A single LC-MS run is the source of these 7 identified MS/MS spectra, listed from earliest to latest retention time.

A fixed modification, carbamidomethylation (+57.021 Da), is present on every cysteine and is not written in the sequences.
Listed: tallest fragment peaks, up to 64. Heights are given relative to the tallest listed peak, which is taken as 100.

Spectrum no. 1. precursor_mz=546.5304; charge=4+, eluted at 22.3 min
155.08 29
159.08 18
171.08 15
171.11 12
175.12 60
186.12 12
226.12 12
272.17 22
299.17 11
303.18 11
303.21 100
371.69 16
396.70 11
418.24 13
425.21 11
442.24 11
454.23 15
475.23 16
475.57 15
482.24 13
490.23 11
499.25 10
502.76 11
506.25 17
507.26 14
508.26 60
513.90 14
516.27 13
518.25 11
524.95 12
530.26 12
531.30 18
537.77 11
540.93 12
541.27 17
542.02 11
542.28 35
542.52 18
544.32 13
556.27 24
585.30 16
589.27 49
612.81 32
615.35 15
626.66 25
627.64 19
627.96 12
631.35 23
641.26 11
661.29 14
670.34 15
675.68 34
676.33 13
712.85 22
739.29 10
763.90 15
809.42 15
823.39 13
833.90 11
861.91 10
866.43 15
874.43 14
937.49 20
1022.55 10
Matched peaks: 175.12: y1 +R; 303.21: y2 +K; 418.24: y3 +D; 631.35: y5 +NV; 874.43: y7 +DQ; 506.25: y8²⁺ +H; 454.23: y11³⁺ +HVL; 626.66: y15³⁺; 675.68: y16³⁺ +F; 159.08: b2 +GT; 823.39: b7; 530.26: b9²⁺ +HV; 712.85: b12²⁺ +LHD; 475.57: b12³⁺; 518.25: b13³⁺ +Q; 833.90: b14²⁺ +N; 556.27: b14³⁺; 627.64: b16³⁺ +VD; 670.34: b17³⁺ +K; 371.69: y6-NH3²⁺; 542.02: parent-H2O⁴⁺; 542.28: parent-NH3⁴⁺; 542.52: parent-NH3⁴⁺ isotope
What it could be:
- GTFSHRHHVLHDQNVDKR: very high, 99%
Error: +1.5 ppm

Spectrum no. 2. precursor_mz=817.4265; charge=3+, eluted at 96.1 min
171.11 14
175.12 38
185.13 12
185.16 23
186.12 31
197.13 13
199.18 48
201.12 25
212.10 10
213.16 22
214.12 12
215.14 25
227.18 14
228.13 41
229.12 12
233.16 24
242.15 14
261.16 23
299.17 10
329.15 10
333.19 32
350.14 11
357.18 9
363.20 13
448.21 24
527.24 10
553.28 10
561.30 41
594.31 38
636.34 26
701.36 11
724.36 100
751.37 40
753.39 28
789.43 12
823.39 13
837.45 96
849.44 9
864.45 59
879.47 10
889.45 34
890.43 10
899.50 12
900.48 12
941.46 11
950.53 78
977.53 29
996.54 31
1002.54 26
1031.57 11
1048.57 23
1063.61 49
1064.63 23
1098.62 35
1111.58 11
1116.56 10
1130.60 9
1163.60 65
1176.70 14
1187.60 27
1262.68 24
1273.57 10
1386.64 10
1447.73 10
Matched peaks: 175.12: y1 +R; 333.19: y3 +SA; 448.21: y4 +D; 561.30: y5 +L; 724.36: y6 +Y; 837.45: y7 +L; 950.53: y8 +I; 1063.61: y9 +L; 1176.70: y10 +L; 1273.57: b13; 1386.64: b14 +L
What it could be:
- ADKDQANDGLSSALLILYLDSAR isolated at M+1: high, 90%

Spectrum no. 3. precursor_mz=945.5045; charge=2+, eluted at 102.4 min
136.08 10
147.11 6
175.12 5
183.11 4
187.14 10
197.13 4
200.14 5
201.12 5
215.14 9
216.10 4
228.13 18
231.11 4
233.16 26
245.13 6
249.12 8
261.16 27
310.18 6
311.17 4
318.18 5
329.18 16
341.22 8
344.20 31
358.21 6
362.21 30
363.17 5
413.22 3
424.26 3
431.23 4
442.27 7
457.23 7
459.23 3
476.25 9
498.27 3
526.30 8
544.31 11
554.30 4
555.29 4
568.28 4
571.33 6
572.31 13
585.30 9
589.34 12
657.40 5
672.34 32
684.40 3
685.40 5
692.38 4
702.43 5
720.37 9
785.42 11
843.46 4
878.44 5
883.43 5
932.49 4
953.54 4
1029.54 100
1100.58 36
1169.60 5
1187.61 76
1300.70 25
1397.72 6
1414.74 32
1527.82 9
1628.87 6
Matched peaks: 147.11: y1 +K; 310.18: y2 +Y; 585.30: y4 +QF; 672.34: y5 +S; 785.42: y6 +I; 932.49: y7 +F; 1029.54: y8 +P; 1100.58: y9 +A; 1187.61: y10 +S; 1300.70: y11 +L; 1414.74: y12 +N; 1527.82: y13 +L; 1628.87: y14 +T; 261.16: b2 +IF; 362.21: b3 +T; 589.34: b5 +LN; 568.28: y4-NH3; 1169.60: y10-H2O; 1397.72: y12-NH3; 344.20: b3-H2O; 571.33: b5-H2O; 572.31: b5-NH3; 843.46: b8-NH3; 233.16: a2; 183.11: LS-H2O internal; 187.14: TL-CO internal; 197.13: TL-H2O internal; 200.14: LN-CO internal; 201.12: LS internal; 215.14: TL internal; 216.10: SQ internal; 228.13: LN internal; 231.11: FT-H2O internal; 245.13: PF internal; 249.12: FT internal; 311.17: TLN-H2O internal; 329.18: TLN internal; 341.22: LNL internal; 358.21: PFI internal; 363.17: SQF internal; 442.27: TLNL internal; 476.25: FTLN internal; 720.37: PFISQF internal; 136.08: imm(Y)
What it could be:
- IFTLNLSAPFISQFYK isolated at M+1: high, 90%

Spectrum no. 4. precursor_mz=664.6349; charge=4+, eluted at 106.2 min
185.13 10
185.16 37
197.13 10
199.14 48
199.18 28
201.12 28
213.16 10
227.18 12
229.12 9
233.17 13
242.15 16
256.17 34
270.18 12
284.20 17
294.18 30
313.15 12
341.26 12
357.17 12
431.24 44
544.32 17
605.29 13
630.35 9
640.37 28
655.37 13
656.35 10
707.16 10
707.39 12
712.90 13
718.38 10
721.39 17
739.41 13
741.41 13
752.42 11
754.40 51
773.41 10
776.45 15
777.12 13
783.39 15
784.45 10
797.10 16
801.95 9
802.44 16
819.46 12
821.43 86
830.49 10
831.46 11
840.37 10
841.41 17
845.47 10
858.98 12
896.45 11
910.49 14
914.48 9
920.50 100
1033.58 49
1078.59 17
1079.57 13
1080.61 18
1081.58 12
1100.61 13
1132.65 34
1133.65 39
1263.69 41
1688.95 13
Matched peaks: 294.18: y2 +FK; 431.24: y3 +H; 544.32: y4 +I; 707.39: y5 +Y; 821.43: y6 +N; 920.50: y7 +V; 1033.58: y8 +L; 1132.65: y9 +V; 1263.69: y10 +M; 739.41: y12²⁺ +TI; 819.46: y21³⁺; 199.14: b2 +VV; 256.17: b3 +G; 1078.59: y18-NH3²⁺; 185.16: VL-CO internal; 199.18: LI-CO internal; 201.12: DL-CO internal; 213.16: VL internal; 227.18: LI internal; 229.12: DL internal; 242.15: IQ internal; 270.18: VGL internal; 284.20: GLI internal; 313.15: PNT internal; 357.17: IQD internal; 656.35: PNTIMV internal; 1133.65: y9 isotope
What it could be:
- VVGLIQDLKPNTIMVLVNYIHFK isolated at M+1: high, 85%

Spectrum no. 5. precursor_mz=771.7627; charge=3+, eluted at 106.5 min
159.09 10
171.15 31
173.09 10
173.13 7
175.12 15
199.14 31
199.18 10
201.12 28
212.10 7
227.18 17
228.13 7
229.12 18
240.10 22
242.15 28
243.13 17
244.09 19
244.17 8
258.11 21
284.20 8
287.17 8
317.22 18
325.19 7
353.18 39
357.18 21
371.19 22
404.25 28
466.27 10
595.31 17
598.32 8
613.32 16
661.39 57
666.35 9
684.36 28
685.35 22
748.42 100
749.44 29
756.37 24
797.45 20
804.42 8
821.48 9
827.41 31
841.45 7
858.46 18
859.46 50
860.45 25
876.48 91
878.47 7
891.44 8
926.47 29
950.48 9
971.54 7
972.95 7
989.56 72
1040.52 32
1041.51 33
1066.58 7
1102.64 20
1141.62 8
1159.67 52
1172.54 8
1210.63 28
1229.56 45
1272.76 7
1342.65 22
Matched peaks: 317.22: y3 +GLK; 404.25: y4 +S; 661.39: y7 +GSI; 748.42: y8 +S; 876.48: y9 +Q; 989.56: y10 +L; 1102.64: y11 +L; 1159.67: y12 +G; 1272.76: y13 +L; 971.54: y19²⁺; 258.11: b2 +EQ; 371.19: b3 +L; 613.32: b5 +LE; 684.36: b6 +A; 797.45: b7 +L; 1040.52: b9 +QD; 1210.63: b11 +LG; 858.46: y9-H2O; 859.46: y9-NH3; 240.10: b2-H2O; 353.18: b3-H2O; 466.27: b4-H2O; 595.31: b5-H2O; 666.35: b6-H2O; 173.13: SI-CO internal; 199.18: LL-CO internal; 201.12: SI internal; 227.18: LL internal; 229.12: DL internal; 242.15: QL internal; 243.13: LE internal; 244.09: QD internal; 284.20: LGL internal; 357.18: LQD internal
What it could be:
- EQLLEALQDLGLLQSGSISGLK isolated at M+1: high, 90%

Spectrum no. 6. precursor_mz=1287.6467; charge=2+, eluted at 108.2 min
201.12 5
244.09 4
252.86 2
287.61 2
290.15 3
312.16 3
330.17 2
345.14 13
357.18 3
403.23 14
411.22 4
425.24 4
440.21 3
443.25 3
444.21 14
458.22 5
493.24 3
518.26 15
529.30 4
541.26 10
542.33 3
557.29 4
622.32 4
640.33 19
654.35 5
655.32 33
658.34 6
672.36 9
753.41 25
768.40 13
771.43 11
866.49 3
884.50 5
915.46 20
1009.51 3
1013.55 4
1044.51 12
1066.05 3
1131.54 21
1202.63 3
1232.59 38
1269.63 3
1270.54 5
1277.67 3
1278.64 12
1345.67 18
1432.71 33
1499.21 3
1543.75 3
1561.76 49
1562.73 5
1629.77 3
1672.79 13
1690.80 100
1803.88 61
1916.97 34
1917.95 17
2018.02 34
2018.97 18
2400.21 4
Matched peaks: 290.15: y2 +DR; 403.23: y3 +I; 518.26: y4 +D; 655.32: y5 +H; 768.40: y6 +I; 915.46: y7 +F; 1044.51: y8 +E; 1131.54: y9 +S; 1232.59: y10 +T; 1345.67: y11 +L; 1432.71: y12 +S; 1561.76: y13 +E; 1690.80: y14 +E; 1803.88: y15 +I; 1916.97: y16 +L; 2018.02: y17 +T; 1009.51: y17²⁺; 1066.05: y18²⁺ +L; 201.12: b2 +VT; 330.17: b3 +Q[Deamidated]; 444.21: b4 +N; 557.29: b5 +L; 658.34: b6 +T; 771.43: b7 +L; 884.50: b8 +I; 1013.55: b9 +E; 2400.21: b21; 1543.75: y13-H2O; 1672.79: y14-H2O; 312.16: b3-H2O; 640.33: b6-H2O; 753.41: b7-H2O; 866.49: b8-H2O; 529.30: a5; 1278.64: parent-H2O²⁺; 244.09: Q[Deamidated]N internal; 345.14: TQ[Deamidated]N internal; 357.18: Q[Deamidated]NL internal; 458.22: TQ[Deamidated]NL internal
What it could be:
- VTQ[Deamidated]NLTLIEESLTSEFIHDIDR: high, 95%
Error: -2.8 ppm

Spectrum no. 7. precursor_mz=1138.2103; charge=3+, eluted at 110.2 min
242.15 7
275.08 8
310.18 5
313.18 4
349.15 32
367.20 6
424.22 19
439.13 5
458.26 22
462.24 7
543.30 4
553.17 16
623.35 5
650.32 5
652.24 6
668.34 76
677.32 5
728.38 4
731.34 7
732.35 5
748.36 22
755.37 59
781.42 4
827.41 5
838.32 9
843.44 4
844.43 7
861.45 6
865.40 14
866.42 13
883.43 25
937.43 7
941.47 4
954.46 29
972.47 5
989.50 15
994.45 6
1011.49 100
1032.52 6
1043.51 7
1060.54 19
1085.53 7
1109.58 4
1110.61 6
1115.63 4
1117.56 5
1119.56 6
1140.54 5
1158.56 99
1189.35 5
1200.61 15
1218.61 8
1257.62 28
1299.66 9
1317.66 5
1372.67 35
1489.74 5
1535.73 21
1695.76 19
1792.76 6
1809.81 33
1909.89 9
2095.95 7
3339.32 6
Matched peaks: 310.18: y2 +YK; 367.20: y3 +G; 424.22: y4 +G; 668.34: y6 +PF; 755.37: y7 +S; 883.43: y8 +Q; 954.46: y9 +A; 1011.49: y10 +G; 1158.56: y11 +F; 1257.62: y12 +V; 1372.67: y13 +D; 1535.73: y14 +Y; 1695.76: y15 +C; 1809.81: y16 +N; 349.15: b3 +ANY; 462.24: b4 +L; 677.32: b6 +SQ; 748.36: b7 +A; 861.45: b8 +L; 989.50: b9 +Q; 1060.54: b10 +A; 1117.56: b11 +G; 1218.61: b12 +T; 1317.66: b13 +V; 865.40: y8-H2O; 866.42: y8-NH3; 937.43: y9-NH3; 994.45: y10-NH3; 1140.54: y11-H2O; 1792.76: y16-NH3; 731.34: b7-NH3; 843.44: b8-H2O; 844.43: b8-NH3; 972.47: b9-NH3; 1043.51: b10-NH3; 1200.61: b12-H2O; 1299.66: b13-H2O; 242.15: LQ internal; 275.08: NC internal; 313.18: QAL internal; 439.13: CYD internal; 553.17: NCYD internal
What it could be:
- ANYLSQALQAGTVWVNCYDVFGAQSPFGGYK isolated at M+1: high, 90%

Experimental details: Biological source: Homo sapiens. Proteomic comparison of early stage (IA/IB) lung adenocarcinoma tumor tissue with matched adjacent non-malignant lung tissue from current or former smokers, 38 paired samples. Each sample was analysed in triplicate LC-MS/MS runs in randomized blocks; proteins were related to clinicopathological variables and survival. Sample conditions: material: lung tissue; clinical group: lung adenocarcinoma tumor; method: nanoLC-MS/MS, Q Exactive Plus, data-dependent, label-free. The proteins underwent trypsin digestion. The technique used to fragment the peptides was HCD.